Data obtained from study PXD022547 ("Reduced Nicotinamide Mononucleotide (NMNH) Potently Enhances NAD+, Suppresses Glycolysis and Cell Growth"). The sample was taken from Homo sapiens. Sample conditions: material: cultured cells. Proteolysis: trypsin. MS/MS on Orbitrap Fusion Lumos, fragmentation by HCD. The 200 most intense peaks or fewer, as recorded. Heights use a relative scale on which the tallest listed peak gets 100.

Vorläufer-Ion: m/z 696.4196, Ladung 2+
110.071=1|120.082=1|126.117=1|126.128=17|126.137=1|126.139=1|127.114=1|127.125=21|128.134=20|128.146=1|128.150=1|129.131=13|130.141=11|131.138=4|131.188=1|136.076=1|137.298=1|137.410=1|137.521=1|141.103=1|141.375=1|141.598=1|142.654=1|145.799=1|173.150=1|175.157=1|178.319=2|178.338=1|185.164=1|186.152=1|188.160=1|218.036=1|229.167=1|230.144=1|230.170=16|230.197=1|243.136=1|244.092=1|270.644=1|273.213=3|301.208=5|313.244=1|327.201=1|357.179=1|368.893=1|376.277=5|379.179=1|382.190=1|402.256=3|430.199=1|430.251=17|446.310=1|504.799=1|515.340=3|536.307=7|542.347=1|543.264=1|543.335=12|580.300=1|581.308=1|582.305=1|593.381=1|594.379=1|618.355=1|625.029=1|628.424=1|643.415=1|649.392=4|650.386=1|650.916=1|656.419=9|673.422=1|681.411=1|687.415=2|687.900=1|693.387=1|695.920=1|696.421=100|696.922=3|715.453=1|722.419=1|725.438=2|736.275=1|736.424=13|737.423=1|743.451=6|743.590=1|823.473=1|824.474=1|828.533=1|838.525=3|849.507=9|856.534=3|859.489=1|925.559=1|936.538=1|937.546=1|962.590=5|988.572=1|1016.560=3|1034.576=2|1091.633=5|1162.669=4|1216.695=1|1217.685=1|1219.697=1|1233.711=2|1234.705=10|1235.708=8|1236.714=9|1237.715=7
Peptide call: (+229.16)-AEIISLC(+57.02)K(+229.16)
ID confidence: high
PTMs: a TMT 6/10/11-plex tag on the N-terminus, carbamidomethylation on C7 and a TMT 6/10/11-plex tag on K8; Calculated mass: 1390.8260 Da; Precursor error: -0.9 ppm; Explained intensity: 81%; Bonds covered: 7 of 7; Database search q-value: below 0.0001; From protein: Serrate RNA effector molecule homolog (SRRT, Q9BXP5); Organism: Homo sapiens; Precursor neutral mass: 1390.825 Da
Identified fragments: 126.117: tag reporter, 126.128: tag reporter, 126.137: tag reporter, 127.125: tag reporter, 128.134: tag reporter, 129.131: tag reporter, 130.141: tag reporter, 131.138: tag reporter, 230.170: cleaved tag, 243.136: internal EI, 273.213: a1, 301.208: b1, 376.277: y1, 402.256: a2, 430.251: b2, 515.340: a3, 536.307: y2, 543.335: b3, 628.424: a4, 649.392: y3, 656.419: b4, 687.415: parent-H2O²⁺, 696.421: parent²⁺, 696.922: parent²⁺ iso1, 715.453: a5, 725.438: b5-H2O, 736.424: y4, 737.423: y4 iso1, 743.451: b5, 838.525: b6-H2O, 849.507: y5, 856.534: b6, 962.590: y6, 988.572: a7, 1016.560: b7, 1091.633: y7